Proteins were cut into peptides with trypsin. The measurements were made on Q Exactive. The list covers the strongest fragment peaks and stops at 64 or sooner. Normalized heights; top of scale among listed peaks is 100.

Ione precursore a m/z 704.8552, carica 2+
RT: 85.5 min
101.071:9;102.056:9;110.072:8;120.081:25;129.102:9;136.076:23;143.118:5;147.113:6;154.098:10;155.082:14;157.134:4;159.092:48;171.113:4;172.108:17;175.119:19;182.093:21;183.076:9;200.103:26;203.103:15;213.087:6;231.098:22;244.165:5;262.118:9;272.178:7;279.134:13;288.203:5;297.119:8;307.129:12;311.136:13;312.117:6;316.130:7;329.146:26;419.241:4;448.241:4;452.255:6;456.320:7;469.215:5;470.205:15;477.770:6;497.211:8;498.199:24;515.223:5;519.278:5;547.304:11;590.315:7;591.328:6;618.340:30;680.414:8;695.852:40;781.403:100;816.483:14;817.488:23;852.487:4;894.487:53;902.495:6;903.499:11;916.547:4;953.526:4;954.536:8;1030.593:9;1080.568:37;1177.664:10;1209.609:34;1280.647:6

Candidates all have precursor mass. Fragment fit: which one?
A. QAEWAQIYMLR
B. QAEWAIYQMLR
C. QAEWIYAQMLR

C; QAEWIYAQMLR.

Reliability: 99%
Explained peaks: {"a1": 101.071, "E immonium": 102.056, "Y immonium": 136.076, "W immonium": 159.092, "a2": 172.108, "y1": 175.119, "b2-18": 182.093, "b2-17": 183.076, "b2": 200.103, "y2": 288.203, "b3-18": 311.136, "b3-17": 312.117, "internal-EW": 316.130, "b3": 329.146, "y3": 419.241, "b4-18": 497.211, "b4-17": 498.199, "b4": 515.223, "y4": 547.304, "y5": 618.340, "prec-18^2": 695.852, "y6": 781.403, "y7": 894.487, "y8": 1080.568, "y9": 1209.609, "y10": 1280.647}